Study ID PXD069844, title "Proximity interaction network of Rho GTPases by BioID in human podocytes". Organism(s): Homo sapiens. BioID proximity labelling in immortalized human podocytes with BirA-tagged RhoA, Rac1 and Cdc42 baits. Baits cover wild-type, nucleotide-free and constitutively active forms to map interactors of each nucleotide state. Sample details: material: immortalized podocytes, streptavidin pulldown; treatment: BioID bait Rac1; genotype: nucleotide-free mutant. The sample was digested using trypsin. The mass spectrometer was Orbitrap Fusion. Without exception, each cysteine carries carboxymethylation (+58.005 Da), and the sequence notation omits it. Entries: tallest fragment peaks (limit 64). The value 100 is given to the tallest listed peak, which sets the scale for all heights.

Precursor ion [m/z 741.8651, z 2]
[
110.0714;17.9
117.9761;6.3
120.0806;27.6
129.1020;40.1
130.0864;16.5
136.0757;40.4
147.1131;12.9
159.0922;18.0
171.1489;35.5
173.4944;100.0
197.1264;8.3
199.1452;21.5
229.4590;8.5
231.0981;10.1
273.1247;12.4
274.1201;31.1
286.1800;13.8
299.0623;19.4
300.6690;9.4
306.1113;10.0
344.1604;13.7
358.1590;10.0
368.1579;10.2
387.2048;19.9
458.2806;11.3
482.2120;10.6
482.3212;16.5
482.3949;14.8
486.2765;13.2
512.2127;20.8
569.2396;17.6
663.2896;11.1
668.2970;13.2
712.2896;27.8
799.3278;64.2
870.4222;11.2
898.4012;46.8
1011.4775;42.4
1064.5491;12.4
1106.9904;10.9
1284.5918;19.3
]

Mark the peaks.
| m/z | ion |
|---|---|
| 110.0714 | imm H |
| 159.0922 | imm W |
| 171.1489 | a2+ |
| 199.1452 | b2+ |
| 231.0981 | y2+ |
| 286.1800 | b3+ |
| 368.1579 | y3+ |
| 387.2048 | internal SWL |
| 486.2765 | internal VSWL |
| 512.2127 | y5+ |
| 712.2896 | y7+ |
| 799.3278 | y8+ |
| 898.4012 | y9+ |
| 1011.4775 | y10+ |
| 1284.5918 | y12+ |

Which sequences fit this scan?
* VVSWLVSAEGSHPD (very strong)

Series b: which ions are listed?
b2 and b3.

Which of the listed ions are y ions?
y2, y3, y5, y7, y8, y9, y10 and y12.